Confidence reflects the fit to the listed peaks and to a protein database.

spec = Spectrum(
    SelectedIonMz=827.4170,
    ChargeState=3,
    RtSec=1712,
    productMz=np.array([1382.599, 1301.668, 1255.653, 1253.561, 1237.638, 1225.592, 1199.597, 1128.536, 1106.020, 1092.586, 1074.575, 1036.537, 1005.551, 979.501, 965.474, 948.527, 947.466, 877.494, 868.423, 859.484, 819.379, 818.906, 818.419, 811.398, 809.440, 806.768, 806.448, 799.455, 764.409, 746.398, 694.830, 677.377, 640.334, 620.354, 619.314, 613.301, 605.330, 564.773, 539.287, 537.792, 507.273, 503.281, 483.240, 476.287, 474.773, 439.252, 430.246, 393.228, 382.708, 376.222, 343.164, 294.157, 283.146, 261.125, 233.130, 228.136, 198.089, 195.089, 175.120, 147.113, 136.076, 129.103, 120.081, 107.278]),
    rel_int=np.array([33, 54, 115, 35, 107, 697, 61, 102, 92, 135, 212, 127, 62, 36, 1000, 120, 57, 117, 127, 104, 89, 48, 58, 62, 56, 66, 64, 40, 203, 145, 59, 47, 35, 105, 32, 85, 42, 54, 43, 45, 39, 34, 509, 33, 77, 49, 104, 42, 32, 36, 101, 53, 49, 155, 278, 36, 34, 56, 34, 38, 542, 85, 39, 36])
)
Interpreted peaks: 147.113 y1, 376.222 y4, 539.287 y5, 640.334 y6, 811.398 y8, 868.423 y9, 965.474 y10, 483.240 y10(2+), 1128.536 y11, 564.773 y11(2+), 1225.592 y12, 613.301 y12(2+), 694.830 y13(2+), 195.089 b2, 294.157 b3, 393.228 b4, 507.273 b5, 620.354 b6, 677.377 b7, 764.409 b8, 382.708 b8(2+), 877.494 b9, 439.252 b9(2+), 948.527 b10, 474.773 b10(2+), 1005.551 b11, 503.281 b11(2+), 1092.586 b12, 1255.653 b13, 129.103 y1-H2O, 947.466 y10-H2O, 746.398 b8-H2O, 859.484 b9-H2O, 430.246 b9-H2O(2+), 1074.575 b12-H2O, 537.792 b12-H2O(2+), 1237.638 b13-H2O, 228.136 internal NL, 233.130 internal YP-CO, 261.125 internal YP, 136.076 Y immonium
Call: GHVVNLGSIAGSYPYPGGNTYGATK
Conf.: 0.99
Calculated monoisotopic mass: 2479.2132 Da
Cleavages seen: 20 of 24
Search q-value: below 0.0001
Protein: Oxidoreductase, short-chain dehydrogenase/reductase family (DVU_1784, Q72B54)

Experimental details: Organisms in this study: Nitratidesulfovibrio vulgaris str. Hildenborough and Methanococcus maripaludis S2. Recorded for this sample: material: whole cells; medium: CCMA medium, anaerobic, 37 °C; time: stationary phase. The proteins had been digested by trypsin. Instrument and fragmentation method: Orbitrap Exploris 480, HCD.